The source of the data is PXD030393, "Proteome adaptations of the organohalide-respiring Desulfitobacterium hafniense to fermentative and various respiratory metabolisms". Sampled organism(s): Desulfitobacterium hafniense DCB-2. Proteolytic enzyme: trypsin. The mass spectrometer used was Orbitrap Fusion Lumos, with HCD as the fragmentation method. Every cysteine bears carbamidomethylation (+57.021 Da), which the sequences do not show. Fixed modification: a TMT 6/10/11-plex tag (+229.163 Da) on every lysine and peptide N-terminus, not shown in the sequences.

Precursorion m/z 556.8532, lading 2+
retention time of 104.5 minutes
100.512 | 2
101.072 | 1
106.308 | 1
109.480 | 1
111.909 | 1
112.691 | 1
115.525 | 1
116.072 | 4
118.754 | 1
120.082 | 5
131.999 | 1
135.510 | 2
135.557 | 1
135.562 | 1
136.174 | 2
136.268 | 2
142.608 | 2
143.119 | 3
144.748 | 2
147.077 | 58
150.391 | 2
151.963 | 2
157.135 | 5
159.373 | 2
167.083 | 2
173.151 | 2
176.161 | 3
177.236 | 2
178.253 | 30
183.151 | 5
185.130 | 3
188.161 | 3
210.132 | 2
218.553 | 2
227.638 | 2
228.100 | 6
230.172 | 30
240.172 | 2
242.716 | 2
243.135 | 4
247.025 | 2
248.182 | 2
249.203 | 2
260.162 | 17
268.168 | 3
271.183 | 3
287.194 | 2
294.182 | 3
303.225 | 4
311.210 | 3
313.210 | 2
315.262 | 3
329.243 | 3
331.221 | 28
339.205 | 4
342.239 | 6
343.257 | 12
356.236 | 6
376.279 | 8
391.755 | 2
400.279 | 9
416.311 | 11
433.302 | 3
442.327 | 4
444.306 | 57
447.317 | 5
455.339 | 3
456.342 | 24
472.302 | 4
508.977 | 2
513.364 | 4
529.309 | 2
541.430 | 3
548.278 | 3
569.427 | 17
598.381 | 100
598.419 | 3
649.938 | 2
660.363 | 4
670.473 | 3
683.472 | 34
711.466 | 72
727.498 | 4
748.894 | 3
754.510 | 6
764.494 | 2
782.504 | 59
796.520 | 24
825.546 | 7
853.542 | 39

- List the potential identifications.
  1) TLPGIAALQ | 99%

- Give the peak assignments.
  101.072  Imm-Q
147.077  y1
157.135  internal-IA-CO
185.130  internal-IA
230.172  tag ion
243.135  y2-NH3
260.162  y2
268.168  internal-LPG
303.225  a1
331.221  b1
339.205  internal-PGIA
416.311  a2
444.306  b2
513.364  a3
598.381  b4
683.472  a5
711.466  b5
754.510  a6
764.494  b6-H2O
782.504  b6
825.546  a7
853.542  b7

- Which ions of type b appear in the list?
  b1, b2, b4, b5, b6 and b7.

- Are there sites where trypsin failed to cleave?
  It has none.

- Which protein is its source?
  Phosphoglycerate kinase (pgk, B8FXW2), residues 385 to 393.

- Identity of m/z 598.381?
  m/z 598.381 is labelled b4, which refers to the first 4 residues (TLPG), charge 1+.